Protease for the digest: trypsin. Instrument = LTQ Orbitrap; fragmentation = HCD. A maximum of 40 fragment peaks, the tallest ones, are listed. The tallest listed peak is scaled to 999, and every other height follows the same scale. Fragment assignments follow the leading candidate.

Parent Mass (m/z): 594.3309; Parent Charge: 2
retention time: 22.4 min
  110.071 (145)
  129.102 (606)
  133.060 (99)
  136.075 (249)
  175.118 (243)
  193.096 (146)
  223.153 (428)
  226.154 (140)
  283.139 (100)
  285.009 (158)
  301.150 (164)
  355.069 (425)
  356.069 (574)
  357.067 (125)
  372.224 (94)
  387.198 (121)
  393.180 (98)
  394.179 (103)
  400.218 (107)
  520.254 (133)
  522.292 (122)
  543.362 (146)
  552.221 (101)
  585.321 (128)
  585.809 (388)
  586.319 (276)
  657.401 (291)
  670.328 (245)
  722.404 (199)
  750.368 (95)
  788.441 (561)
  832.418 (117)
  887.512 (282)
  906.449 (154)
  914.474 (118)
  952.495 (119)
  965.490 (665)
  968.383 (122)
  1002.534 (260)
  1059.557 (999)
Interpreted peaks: y1 at 175.118, b3-H2O at 283.139, b3 at 301.150, a4 at 372.224, b4 at 400.218, y5 at 543.362, prec-H2O(2+) at 585.321, prec-NH3(2+) at 585.809, y6 at 657.401, y7 at 788.441, y8 at 887.512, b9 at 914.474, y9 at 1002.534, y10 at 1059.557
Hits: {"KGDVMNAVVVR": 0.99}
Modifications: none | Theoretical neutral mass: 1186.6492 Da | Precursor mass error: -1.7 ppm | Intensity explained: 40% | Measured neutral mass: 1186.647 Da | Order not shown by the fragments: A7-V9